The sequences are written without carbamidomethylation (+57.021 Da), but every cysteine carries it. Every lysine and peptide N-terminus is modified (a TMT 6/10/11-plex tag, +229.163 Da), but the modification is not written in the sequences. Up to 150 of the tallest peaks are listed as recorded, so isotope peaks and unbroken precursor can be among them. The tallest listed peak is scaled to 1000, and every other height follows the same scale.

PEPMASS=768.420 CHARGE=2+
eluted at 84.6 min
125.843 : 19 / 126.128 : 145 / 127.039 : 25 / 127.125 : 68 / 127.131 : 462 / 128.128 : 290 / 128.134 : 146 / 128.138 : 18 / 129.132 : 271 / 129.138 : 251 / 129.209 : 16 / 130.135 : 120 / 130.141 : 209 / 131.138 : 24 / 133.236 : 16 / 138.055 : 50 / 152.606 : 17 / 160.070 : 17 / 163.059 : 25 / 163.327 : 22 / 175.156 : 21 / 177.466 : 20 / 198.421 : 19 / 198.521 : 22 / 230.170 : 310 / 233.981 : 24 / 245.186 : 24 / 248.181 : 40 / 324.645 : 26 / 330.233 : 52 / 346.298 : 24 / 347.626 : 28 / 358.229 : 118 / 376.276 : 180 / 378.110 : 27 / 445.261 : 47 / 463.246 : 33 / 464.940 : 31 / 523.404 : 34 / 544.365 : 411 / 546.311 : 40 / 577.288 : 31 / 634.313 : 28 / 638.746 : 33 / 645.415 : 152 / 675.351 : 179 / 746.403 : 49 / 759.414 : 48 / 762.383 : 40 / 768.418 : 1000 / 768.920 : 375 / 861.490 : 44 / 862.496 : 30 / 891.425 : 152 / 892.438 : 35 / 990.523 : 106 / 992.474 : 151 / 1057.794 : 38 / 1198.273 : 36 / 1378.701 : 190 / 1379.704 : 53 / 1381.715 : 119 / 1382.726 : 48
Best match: QSTESETPAK
Match probability: 99%
Runners-up: none close
Formula: C59[13C]8H112N14[15N]2O24 | Theoretical neutral mass: 1534.8244 Da | Share of listed intensity explained: 81% | Bonds covered: 8 of 9 | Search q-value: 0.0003 | Protein: GRB2-associated-binding protein 1 (GAB1, Q13480) | Position in protein: 682-691
Labelled peaks: precursor++ (768.42), reporter (127.13), y3 (544.37), precursor++ isotope (768.92), tag ion (230.17), reporter (128.13), reporter (129.13), reporter (129.14), reporter (130.14), y1 (376.28), b4 (675.35), b6 (891.43), y4 (645.42), b7 (992.47), reporter (128.13), reporter (126.13), reporter (130.14), b1 (358.23), y7 (990.52), reporter (127.13), a1 (330.23), precursor-H2O++ (759.41), b2 (445.26), y6 (861.49), b3 (546.31), b5 (762.38), y6 isotope (862.50), reporter (131.14), reporter (128.14)

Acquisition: Organism of origin: Homo sapiens. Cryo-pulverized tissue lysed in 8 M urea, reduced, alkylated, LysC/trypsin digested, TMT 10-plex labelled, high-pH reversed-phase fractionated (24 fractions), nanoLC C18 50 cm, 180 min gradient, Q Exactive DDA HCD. Recorded for this sample: material: lung tissue; clinical group: never-smoker lung adenocarcinoma without EGFR or ALK alteration; extract: tryptic peptides, high-pH reversed-phase fraction, global proteome; fraction: 19. Digestion protease: trypsin. Instrument and fragmentation method: Q Exactive, HCD.